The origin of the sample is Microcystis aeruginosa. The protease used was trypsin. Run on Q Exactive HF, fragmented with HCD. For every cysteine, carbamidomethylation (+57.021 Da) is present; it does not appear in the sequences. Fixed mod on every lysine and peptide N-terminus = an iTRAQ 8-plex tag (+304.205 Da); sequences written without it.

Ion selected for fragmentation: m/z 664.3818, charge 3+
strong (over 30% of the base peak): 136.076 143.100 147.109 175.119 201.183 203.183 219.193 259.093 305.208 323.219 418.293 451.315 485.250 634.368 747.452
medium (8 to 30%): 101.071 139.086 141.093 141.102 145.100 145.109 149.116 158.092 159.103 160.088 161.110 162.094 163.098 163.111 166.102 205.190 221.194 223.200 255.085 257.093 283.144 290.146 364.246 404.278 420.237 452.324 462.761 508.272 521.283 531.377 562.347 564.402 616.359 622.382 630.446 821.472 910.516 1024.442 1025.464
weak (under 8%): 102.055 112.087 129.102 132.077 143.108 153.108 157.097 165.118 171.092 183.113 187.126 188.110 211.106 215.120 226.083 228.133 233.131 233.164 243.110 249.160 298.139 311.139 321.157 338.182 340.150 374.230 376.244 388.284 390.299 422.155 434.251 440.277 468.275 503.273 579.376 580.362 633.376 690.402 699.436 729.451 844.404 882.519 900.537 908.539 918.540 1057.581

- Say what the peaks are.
  101.071 imm(Q) | 102.055 imm(E) | 136.076 imm(Y) | 305.208 whole tag | 364.246 a1 | 451.315 y1 | 503.273 b2-H2O | 521.283 b2 | 562.347 y2-NH3 | 579.376 y2 | 616.359 b3-H2O | 634.368 b3 | 690.402 y3-NH3 | 747.452 b4 | 821.472 y4 | 882.519 a5 | 910.516 b5 | 1057.581 b6

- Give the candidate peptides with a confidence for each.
  1. SEIIYFLNQQK 98%

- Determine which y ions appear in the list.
  y1, y2 and y4.